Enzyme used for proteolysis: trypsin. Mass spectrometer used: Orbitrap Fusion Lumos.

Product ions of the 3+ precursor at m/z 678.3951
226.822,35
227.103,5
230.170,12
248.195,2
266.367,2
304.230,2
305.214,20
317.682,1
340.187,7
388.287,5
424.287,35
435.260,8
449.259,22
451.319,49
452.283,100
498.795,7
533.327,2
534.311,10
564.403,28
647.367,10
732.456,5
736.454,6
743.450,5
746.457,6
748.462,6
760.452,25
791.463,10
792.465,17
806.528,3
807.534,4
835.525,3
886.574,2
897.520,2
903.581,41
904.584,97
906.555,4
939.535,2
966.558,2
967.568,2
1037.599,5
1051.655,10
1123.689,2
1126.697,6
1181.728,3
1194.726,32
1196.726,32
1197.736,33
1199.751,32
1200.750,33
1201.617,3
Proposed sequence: [TMTpro]-LDNLHVAMVGDLK[TMTpro] (very strong)
Modifications: a TMTpro tag on the N-terminus and a TMTpro tag on K13; Chemical formula: C78[13C]14H155N19[15N]4O25S; Precursor error: -0.1 ppm; Share of listed intensity explained: 25%; Cleavages seen: 10 of 12; Precursor neutral mass: 2032.163 Da
Peak identities: 451.319 = y1 | 564.403 = y2 | 760.452 = b4 | 449.259 = b5^2 | 305.214 = intact tag | 534.311 = b7^2 | 647.367 = b3 | 498.795 = b6^2 | 736.454 = y4 | 732.456 = a4 | 1037.599 = y7 | 835.525 = y5 | 967.568 = y6 isotope | 966.558 = y6 | 533.327 = b2 | 897.520 = b5